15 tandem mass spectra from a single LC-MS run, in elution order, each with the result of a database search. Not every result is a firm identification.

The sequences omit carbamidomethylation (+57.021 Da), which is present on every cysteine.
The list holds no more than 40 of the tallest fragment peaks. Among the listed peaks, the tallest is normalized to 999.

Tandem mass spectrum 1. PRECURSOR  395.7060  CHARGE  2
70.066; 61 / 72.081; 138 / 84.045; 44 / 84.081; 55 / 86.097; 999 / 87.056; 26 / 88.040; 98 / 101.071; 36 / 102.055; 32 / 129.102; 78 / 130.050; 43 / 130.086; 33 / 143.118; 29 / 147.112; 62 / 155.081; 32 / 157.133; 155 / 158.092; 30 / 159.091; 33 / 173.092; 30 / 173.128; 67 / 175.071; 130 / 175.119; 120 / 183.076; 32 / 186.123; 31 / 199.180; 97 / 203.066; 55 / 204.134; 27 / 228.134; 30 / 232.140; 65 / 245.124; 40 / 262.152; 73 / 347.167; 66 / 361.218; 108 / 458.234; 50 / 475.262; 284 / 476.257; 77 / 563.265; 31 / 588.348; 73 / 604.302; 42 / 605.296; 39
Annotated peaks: 175.119 = y1 +R, 262.152 = y2 +S, 361.218 = y3 +V, 475.262 = y4 +N, 588.348 = y5 +I, 203.066 = b2 +DS, 158.092 = y1-NH3, 245.124 = y2-NH3, 458.234 = y4-NH3, 88.040 = a1, 175.071 = a2, 228.134 = internal-IN, 72.081 = immonium V, 86.097 = immonium L/I, 87.056 = immonium N
Top hit: DSINVSR (very high)
PTMs: none; Calculated monoisotopic mass: 789.3981 Da; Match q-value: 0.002

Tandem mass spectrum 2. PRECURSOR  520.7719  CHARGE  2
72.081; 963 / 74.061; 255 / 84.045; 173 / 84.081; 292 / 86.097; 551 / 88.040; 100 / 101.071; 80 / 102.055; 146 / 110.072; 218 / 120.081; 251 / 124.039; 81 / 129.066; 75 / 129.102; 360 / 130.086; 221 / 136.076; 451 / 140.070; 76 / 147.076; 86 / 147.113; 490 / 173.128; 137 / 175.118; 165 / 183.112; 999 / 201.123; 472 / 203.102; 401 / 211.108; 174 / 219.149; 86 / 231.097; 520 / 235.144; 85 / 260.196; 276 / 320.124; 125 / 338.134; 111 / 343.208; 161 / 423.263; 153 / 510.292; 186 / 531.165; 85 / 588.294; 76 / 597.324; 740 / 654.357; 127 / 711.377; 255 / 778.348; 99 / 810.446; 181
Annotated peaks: 175.118 = y1 +R, 343.208 = y3 +AP, 654.357 = y6 +PVD, 711.377 = y7 +G, 810.446 = y8 +V, 231.097 = b2 +TE, 74.061 = a1, 203.102 = a2, 72.081 = immonium V, 84.045 = immonium E-H2O, 88.040 = immonium D, 102.055 = immonium E
Top hit: TEVGPVDAPR (very high)
PTMs: none; Calculated monoisotopic mass: 1039.5298 Da; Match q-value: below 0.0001

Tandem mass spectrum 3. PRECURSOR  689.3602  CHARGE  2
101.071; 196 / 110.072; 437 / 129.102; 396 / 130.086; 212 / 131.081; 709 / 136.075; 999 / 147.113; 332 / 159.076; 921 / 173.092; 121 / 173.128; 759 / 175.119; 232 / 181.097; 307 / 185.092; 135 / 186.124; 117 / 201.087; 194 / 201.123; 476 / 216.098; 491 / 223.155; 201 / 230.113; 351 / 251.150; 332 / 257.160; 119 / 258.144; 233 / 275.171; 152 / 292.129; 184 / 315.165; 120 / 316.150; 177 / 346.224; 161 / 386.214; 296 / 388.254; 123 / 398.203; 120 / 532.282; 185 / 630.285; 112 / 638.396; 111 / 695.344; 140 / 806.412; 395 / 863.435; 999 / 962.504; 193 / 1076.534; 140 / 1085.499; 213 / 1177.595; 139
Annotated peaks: 175.119 = y1 +R, 806.412 = y7, 863.435 = y8 +G, 962.504 = y9 +V, 1177.595 = y11 +TN, 201.123 = b2 +TV, 398.203 = b4-H2O, 173.128 = a2, 315.165 = internal-VTN, 136.075 = immonium Y
Top hit: TVTNVGPANSVYR (very high)
PTMs: none; Calculated monoisotopic mass: 1376.7048 Da; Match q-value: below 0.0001

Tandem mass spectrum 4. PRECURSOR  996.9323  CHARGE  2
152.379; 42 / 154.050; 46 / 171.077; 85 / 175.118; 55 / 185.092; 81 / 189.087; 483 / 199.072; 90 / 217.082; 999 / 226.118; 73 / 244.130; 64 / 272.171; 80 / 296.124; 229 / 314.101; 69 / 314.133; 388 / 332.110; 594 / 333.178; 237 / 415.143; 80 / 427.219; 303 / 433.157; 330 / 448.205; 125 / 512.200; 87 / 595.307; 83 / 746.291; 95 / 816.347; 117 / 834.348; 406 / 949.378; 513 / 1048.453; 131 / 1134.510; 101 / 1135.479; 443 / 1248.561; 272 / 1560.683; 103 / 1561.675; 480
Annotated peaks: 333.178 = y3 +KAD, 448.205 = y4 +D, 834.348 = y8, 217.082 = b2 +SE, 332.110 = b3 +D, 433.157 = b4 +T, 746.291 = b7 +PSE, 816.347 = y8-H2O, 199.072 = b2-H2O, 314.101 = b3-H2O, 415.143 = b4-H2O, 512.200 = b5-H2O, 189.087 = a2, 185.092 = internal-PS, 244.130 = internal-DK, 296.124 = internal-DTP-H2O, 314.133 = internal-DTP, 427.219 = internal-PSEL
Top hit: SEDTPSELSVNGEEADKAD (high)
PTMs: none; Calculated monoisotopic mass: 1991.8444 Da; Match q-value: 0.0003

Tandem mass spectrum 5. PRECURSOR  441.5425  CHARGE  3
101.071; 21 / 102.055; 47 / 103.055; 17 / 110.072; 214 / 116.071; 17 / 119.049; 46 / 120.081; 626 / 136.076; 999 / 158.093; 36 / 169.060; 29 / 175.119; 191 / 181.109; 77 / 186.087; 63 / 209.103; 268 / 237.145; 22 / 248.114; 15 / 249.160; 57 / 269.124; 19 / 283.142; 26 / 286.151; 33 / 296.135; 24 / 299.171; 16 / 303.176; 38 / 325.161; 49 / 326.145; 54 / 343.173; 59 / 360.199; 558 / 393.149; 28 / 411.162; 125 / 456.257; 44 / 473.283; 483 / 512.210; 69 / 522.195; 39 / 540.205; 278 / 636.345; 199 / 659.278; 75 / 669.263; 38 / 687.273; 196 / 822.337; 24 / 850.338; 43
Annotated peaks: 175.119 = y1 +R, 303.176 = y2 +Q, 360.199 = y3 +G, 473.283 = y4 +L, 237.145 = y4++, 636.345 = y5 +Y, 209.103 = b2 +HA, 296.135 = b3 +S, 411.162 = b4 +D, 540.205 = b5 +E, 687.273 = b6 +F, 850.338 = b7 +Y, 158.093 = y1-NH3, 286.151 = y2-NH3, 343.173 = y3-NH3, 456.257 = y4-NH3, 393.149 = b4-H2O, 522.195 = b5-H2O, 669.263 = b6-H2O, 181.109 = a2, 512.210 = a5, 659.278 = a6, 822.337 = a7, 186.087 = internal-GQ, 299.171 = internal-LGQ, 101.071 = immonium Q, 102.055 = immonium E, 110.072 = immonium H, 120.081 = immonium F, 136.076 = immonium Y
Top hit: HASDEFYLGQR (very high)
PTMs: none; Calculated monoisotopic mass: 1321.6051 Da; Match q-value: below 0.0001

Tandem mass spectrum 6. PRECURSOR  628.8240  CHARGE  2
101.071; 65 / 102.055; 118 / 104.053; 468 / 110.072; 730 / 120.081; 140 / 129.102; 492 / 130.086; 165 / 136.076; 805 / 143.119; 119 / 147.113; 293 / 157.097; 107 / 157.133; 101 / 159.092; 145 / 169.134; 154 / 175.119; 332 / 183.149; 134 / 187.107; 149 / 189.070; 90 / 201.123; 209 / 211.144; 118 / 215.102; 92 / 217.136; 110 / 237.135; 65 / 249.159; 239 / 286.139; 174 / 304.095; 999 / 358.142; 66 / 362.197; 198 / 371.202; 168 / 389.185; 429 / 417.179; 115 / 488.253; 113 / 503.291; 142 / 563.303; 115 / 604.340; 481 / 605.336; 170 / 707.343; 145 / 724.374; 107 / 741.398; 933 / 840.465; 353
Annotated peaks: 175.119 = y1 +R, 503.291 = y4 +LTN, 604.340 = y5 +T, 741.398 = y6 +H, 371.202 = y6++, 840.465 = y7 +V, 563.303 = y10++ +GDI, 189.070 = b2 +MG, 304.095 = b3 +D, 417.179 = b4 +I, 724.374 = y6-NH3, 362.197 = y6-H2O++, 389.185 = a4, 237.135 = internal-VH, 286.139 = internal-GDI, 104.053 = immonium M, 110.072 = immonium H
Top hit: MGDIVHTLTNR (very high)
PTMs: none; Calculated monoisotopic mass: 1255.6343 Da; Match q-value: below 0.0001

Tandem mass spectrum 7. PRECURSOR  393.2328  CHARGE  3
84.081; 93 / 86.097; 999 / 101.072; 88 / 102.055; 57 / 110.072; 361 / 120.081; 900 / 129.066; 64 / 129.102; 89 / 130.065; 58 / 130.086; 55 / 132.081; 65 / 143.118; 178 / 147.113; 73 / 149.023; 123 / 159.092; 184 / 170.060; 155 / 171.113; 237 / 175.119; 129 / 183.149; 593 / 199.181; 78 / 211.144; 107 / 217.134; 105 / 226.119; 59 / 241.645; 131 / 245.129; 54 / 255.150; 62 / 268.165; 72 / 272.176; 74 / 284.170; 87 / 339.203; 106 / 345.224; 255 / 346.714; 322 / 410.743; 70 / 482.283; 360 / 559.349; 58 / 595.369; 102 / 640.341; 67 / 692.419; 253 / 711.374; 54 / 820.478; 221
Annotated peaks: 175.119 = y1 +R, 345.224 = y3 +GI, 482.283 = y4 +H, 241.645 = y4++, 595.369 = y5 +I, 692.419 = y6 +P, 346.714 = y6++, 820.478 = y8 +GA, 410.743 = y8++, 245.129 = b2 +FP, 217.134 = a2, 101.072 = internal-GA-CO, 129.066 = internal-GA, 143.118 = internal-IG-CO, 171.113 = internal-IG, 183.149 = internal-PI-CO, 211.144 = internal-PI, 226.119 = internal-GAP, 268.165 = internal-PIG, 339.203 = internal-PIGA, 86.097 = immonium L/I, 110.072 = immonium H, 120.081 = immonium F
Top hit: FPIGAPIHGIR (very high)
PTMs: none; Calculated monoisotopic mass: 1176.6768 Da; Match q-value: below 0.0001

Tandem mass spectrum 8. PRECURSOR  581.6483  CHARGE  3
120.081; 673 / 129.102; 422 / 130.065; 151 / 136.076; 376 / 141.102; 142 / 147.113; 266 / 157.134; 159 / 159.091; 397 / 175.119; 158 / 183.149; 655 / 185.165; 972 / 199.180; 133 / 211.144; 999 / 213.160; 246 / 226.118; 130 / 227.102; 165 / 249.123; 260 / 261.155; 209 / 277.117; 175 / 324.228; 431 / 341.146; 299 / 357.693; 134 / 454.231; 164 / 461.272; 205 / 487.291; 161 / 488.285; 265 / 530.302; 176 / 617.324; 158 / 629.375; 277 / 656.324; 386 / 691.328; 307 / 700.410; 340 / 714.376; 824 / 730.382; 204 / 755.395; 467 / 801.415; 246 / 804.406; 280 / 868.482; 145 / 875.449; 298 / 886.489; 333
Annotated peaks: 147.113 = y1 +K, 261.155 = y2 +N, 488.285 = y4 +NL, 617.324 = y5 +E, 714.376 = y6 +P, 357.693 = y6++, 801.415 = y7 +S, 213.160 = b2 +VI, 129.102 = y1-H2O, 185.165 = a2, 324.228 = internal-IPL, 341.146 = internal-PEN, 454.231 = internal-PENL, 487.291 = internal-PLIY, 136.076 = immonium Y
Top hit: VIPLIYNESPENLNK (very high)
PTMs: none; Calculated monoisotopic mass: 1741.9251 Da; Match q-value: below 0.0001

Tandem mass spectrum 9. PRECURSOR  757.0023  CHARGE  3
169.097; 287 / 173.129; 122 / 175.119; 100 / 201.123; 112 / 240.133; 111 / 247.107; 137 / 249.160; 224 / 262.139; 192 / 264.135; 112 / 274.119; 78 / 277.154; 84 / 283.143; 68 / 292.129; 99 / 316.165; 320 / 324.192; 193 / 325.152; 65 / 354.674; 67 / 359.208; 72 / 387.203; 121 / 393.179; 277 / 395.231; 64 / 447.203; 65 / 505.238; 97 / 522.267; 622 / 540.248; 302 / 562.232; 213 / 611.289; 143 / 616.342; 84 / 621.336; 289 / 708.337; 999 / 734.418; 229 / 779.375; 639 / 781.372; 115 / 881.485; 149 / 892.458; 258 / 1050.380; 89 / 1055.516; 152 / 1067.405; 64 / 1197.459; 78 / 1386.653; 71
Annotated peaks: 262.139 = y2 +DK, 393.179 = y3 +M, 540.248 = y4 +F, 611.289 = y5 +A, 708.337 = y6 +P, 354.674 = y6++, 779.375 = y7 +A, 892.458 = y8 +I, 1055.516 = y9 +Y, 292.129 = b2 +QY, 1067.405 = b9, 274.119 = b2-H2O, 387.203 = b3-H2O, 1050.380 = b9-NH3, 1197.459 = b10-NH3, 264.135 = a2, 169.097 = internal-AP, 240.133 = internal-APA, 249.160 = internal-YL-CO, 277.154 = internal-YL, 316.165 = internal-PAF, 447.203 = internal-PAFM, 562.232 = internal-PAFMD
Top hit: QYLDNNM[+15.9949]DGFYIAPAFMDK (very high)
PTMs: oxidation on M7; Calculated monoisotopic mass: 2267.9867 Da; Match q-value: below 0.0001

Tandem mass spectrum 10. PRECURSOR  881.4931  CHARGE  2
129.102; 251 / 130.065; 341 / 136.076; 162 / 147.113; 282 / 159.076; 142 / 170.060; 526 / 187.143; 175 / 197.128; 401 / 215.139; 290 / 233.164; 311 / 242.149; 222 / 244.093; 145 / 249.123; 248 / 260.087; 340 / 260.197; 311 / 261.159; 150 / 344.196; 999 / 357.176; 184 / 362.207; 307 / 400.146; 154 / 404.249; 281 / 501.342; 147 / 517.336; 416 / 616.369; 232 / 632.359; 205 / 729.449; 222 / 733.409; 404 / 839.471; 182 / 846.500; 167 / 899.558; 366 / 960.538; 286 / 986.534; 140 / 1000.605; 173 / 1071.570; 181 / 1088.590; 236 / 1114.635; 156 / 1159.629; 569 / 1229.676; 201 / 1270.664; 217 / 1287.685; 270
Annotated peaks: 147.113 = y1 +K, 260.197 = y2 +L, 404.249 = y4 +GS, 517.336 = y5 +L, 632.359 = y6 +D, 733.409 = y7 +T, 960.538 = y9 +NI, 1088.590 = y10 +Q, 1159.629 = y11 +A, 1287.685 = y12 +Q, 215.139 = b2 +IT, 362.207 = b3 +F, 129.102 = y1-H2O, 1071.570 = y10-NH3, 1270.664 = y12-NH3, 197.128 = b2-H2O, 344.196 = b3-H2O, 187.143 = a2, 233.164 = internal-FL-CO, 242.149 = internal-LQ, 249.123 = internal-TF, 261.159 = internal-FL
Top hit: ITFLQAQNITDLGSLK (very high)
PTMs: none; Calculated monoisotopic mass: 1760.9672 Da; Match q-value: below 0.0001

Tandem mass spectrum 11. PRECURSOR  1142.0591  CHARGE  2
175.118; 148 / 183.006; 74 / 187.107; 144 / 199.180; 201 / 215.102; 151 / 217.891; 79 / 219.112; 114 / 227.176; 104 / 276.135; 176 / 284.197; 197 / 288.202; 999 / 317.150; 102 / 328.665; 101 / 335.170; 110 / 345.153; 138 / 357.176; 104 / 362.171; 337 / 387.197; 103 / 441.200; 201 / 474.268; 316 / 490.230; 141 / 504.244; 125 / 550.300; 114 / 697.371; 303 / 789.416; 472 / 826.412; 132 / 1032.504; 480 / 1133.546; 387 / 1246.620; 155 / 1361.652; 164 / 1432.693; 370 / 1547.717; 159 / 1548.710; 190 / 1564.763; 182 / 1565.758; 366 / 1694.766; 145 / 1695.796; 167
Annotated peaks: 175.118 = y1 +R, 288.202 = y2 +L, 474.268 = y4 +AD, 789.416 = y7 +LSD, 1032.504 = y10 +GAD, 1133.546 = y11 +T, 1246.620 = y12 +L, 1361.652 = y13 +D, 1432.693 = y14 +A, 1547.717 = y15 +D, 1694.766 = y16 +F, 227.176 = b2 +LI, 284.197 = b3 +G, 199.180 = a2, 357.176 = internal-GADL, 1548.710 = y15 13C
Top hit: LIGASFFDADLTGADLSDADLR (very high)
PTMs: none; Calculated monoisotopic mass: 2282.1067 Da; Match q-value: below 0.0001
Probable second peptide in the scan: DVFAGIDPDLDAQVEFGAFQK (2+, m/z 1141.55): 215.102 = b2, 362.171 = b3, 490.230 = b5, 550.300 = y5, 697.371 = y6, 826.412 = y7, 1564.763 = y14

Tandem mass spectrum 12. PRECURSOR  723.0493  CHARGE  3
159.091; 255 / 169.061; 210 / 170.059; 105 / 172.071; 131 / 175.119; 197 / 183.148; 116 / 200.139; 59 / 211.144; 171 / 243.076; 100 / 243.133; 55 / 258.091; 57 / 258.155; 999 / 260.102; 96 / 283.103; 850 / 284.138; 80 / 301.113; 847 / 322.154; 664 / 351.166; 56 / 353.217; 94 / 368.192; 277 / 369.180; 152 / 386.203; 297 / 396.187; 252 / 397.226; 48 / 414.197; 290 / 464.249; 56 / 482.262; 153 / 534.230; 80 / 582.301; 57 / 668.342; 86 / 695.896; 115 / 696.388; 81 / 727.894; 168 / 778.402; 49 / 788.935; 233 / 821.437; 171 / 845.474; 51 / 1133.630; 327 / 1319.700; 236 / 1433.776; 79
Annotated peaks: 175.119 = y1 +R, 322.154 = y2 +M[+15.9949], 534.230 = y4 +PD, 727.894 = y12++, 301.113 = b3 +EGN, 414.197 = b4 +L, 258.155 = y2-CH4SO, 386.203 = y6-H2O++, 695.896 = y12-CH4SO++, 169.061 = b2-H2O, 283.103 = b3-H2O, 396.187 = b4-H2O, 172.071 = internal-GN, 183.148 = internal-PL-CO, 211.144 = internal-PL, 284.138 = internal-WP, 159.091 = immonium W
Top hit: EGNLIWPLLLDNVRPDM[+15.9949]R (high)
PTMs: oxidation on M17; Calculated monoisotopic mass: 2166.1256 Da; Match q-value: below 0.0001

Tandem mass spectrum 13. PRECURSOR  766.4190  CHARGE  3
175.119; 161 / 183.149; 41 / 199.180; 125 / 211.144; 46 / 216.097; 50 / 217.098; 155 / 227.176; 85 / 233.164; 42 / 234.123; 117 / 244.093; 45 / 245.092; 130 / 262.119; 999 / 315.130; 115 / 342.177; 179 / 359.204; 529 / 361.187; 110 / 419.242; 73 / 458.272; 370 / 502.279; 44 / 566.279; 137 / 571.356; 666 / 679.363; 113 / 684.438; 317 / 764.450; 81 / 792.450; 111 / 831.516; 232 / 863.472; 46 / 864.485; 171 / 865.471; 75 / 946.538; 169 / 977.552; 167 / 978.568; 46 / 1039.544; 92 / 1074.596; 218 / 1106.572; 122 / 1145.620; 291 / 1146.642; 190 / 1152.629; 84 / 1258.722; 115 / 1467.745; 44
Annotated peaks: 175.119 = y1 +R, 359.204 = y3 +PS, 458.272 = y4 +V, 571.356 = y5 +L, 684.438 = y6 +I, 831.516 = y7 +F, 946.538 = y8 +D, 1074.596 = y10 +GA, 1145.620 = y11 +A, 1258.722 = y12 +I, 262.119 = b2 +FN, 361.187 = b3 +V, 1039.544 = b9, 1152.629 = b10 +I, 342.177 = y3-NH3, 245.092 = b2-NH3, 234.123 = a2, 183.149 = internal-PL-CO, 199.180 = internal-II-CO, 211.144 = internal-PL, 227.176 = internal-II, 244.093 = internal-GAD, 315.130 = internal-AGAD, 419.242 = internal-PLAH, 566.279 = internal-PLAHM[+15.9949], 679.363 = internal-PLAHM[+15.9949]I
Top hit: FNVPLAHM[+15.9949]IIAGADFILVPSR (very high)
PTMs: oxidation on M8; Calculated monoisotopic mass: 2296.2402 Da; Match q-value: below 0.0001

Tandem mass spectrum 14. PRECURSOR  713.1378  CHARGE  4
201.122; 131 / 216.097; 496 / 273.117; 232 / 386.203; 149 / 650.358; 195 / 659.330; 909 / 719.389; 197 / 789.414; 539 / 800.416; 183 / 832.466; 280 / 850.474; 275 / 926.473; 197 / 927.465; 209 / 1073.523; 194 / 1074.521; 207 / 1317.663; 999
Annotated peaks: 789.414 = y7, 926.473 = y8 +H, 1073.523 = y9 +F, 1317.663 = y11 +PF, 659.330 = y11++, 650.358 = b6, 850.474 = b8 +SI, 386.203 = y7-H2O++, 719.389 = b7-H2O, 832.466 = b8-H2O, 201.122 = internal-SI, 216.097 = internal-SQ, 273.117 = internal-SQG, 1074.521 = y9 13C
Top hit: INHLATSIIALSQGIPFFHSGDEILR (low)

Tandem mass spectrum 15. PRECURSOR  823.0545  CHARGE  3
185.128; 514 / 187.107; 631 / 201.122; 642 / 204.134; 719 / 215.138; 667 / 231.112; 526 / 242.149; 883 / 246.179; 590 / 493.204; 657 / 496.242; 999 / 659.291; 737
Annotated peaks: 204.134 = y2 +GK, 496.242 = y4 +YE, 659.291 = y5 +Y, 187.107 = b2 +SV, 185.128 = internal-AL, 242.149 = internal-LQ
Top hit: SVGEMEQEFLQALQAFYYEGK (low)

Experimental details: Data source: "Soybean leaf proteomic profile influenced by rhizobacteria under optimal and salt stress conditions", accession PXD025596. The sample under study is from Glycine max. Soybean seeds were inoculated with the rhizobacteria Rhizobium sp. SL42, Hydrogenophaga sp. SL48, or both, with or without Bradyrhizobium japonicum, and grown under optimal or 150 mM NaCl conditions. Leaf proteomes were compared between inoculated and control plants to study growth promotion and salt stress responses. The proteins had been digested by trypsin. For these measurements the instrument was Q Exactive HF.